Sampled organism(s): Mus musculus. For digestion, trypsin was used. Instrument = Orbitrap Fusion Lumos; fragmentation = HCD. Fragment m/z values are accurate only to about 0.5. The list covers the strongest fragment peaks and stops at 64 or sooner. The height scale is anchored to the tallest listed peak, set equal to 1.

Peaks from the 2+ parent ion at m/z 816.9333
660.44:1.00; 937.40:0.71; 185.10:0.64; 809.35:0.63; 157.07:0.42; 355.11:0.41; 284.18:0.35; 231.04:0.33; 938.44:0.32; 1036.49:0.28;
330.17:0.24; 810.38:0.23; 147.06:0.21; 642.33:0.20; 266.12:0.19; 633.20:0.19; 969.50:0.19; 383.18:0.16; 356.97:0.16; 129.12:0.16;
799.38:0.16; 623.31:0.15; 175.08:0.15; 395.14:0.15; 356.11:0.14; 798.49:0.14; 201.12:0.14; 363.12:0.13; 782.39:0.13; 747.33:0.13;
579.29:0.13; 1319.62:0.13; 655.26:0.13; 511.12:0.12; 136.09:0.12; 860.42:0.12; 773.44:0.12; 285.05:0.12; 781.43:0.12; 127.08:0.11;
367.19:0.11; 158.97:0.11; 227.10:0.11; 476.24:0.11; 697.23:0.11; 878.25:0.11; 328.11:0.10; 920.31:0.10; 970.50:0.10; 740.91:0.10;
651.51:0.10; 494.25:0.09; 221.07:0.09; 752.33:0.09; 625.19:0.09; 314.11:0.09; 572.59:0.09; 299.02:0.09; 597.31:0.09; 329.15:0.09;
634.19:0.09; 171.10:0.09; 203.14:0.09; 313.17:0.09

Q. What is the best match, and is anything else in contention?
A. ALEPSVVQGEFITSR
Reliability: firm, 99%
Other contenders: n/a

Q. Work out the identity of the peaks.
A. 157.07 = a2 or y1-H2O, 175.08 = y1, 185.10 = b2, 314.11 = b3, 363.12 = y3, 383.18 = a4, 476.24 = y4, 579.29 = b6-H2O, 597.31 = b6, 623.31 = y5, 660.44 = y12++, 752.33 = y6, 781.43 = y14++, 809.35 = y7, 810.38 = y7 M+1, 937.40 = y8, 938.44 = y8 M+1, 1036.49 = y9, 1319.62 = y12